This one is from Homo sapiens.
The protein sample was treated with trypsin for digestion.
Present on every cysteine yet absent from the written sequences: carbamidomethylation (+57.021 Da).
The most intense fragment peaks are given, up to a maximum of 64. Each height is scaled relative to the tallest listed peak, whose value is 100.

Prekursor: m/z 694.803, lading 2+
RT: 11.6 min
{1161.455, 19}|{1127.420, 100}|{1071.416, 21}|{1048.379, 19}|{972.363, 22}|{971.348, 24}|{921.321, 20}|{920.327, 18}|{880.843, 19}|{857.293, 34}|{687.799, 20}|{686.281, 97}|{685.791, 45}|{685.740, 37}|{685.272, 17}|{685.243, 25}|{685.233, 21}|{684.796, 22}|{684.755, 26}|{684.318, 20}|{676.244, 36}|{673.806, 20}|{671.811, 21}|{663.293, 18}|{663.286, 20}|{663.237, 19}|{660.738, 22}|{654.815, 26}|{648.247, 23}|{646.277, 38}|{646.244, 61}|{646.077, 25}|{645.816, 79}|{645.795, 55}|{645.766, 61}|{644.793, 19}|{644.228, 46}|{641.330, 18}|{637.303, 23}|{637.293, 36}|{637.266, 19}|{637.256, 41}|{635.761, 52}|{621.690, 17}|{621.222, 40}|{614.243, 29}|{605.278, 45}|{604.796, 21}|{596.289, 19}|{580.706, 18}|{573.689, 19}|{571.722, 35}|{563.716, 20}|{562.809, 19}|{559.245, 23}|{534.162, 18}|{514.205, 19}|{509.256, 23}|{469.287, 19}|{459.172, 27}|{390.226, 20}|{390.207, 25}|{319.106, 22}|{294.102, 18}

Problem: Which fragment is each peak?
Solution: 390.207 y3; 920.327 y7; 1048.379 y8; 1161.455 y9; 469.287 b4; 641.330 b6; 645.816 prec-H3PO4^2+; 685.791 prec-H2O^2+; 686.281 prec-NH3^2+

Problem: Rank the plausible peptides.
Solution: RALQGDY(+79.97)DQSR
Probability: 99%
Lower-ranked matches: none in contention

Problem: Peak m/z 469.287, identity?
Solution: The signal at m/z 469.287 corresponds to b4, namely the first 4 residues (RALQ), charge 1+.